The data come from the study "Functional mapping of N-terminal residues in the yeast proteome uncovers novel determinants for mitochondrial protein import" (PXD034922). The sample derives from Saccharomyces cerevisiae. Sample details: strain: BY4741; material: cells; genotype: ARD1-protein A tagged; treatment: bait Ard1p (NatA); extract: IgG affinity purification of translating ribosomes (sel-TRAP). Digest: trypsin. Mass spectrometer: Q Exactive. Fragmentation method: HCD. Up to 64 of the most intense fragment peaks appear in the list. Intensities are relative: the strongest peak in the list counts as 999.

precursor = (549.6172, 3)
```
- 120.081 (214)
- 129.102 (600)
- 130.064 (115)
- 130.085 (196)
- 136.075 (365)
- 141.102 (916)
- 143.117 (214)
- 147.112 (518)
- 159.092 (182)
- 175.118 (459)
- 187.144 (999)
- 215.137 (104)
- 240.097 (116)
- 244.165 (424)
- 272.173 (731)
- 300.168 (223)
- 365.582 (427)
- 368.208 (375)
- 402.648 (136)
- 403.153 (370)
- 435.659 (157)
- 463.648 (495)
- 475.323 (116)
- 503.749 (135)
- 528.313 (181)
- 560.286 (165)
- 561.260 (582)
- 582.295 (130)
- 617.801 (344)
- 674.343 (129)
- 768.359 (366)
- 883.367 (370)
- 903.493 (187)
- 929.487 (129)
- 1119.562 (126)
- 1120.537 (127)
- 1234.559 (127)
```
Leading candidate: IWLDSEEGQNSIKK
Match confidence: fairly confident
Elemental formula: C72H115N19O25; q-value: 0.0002; From protein: 3-hydroxy-3-methylglutaryl-coenzyme A reductase 2 (HMG2, P12684); Residues: 758-771; Protein's organism: Saccharomyces cerevisiae; Measured neutral mass: 1645.830 Da
Assignments: [(129.102, "y1-H2O"), (130.085, "y1-NH3"), (147.112, "y1"), (159.092, "immonium W"), (272.173, "a2"), (300.168, "b2"), (475.323, "y4"), (560.286, "y10^2+"), (617.801, "y11^2+"), (674.343, "y12^2+"), (903.493, "y8"), (1119.562, "y10")]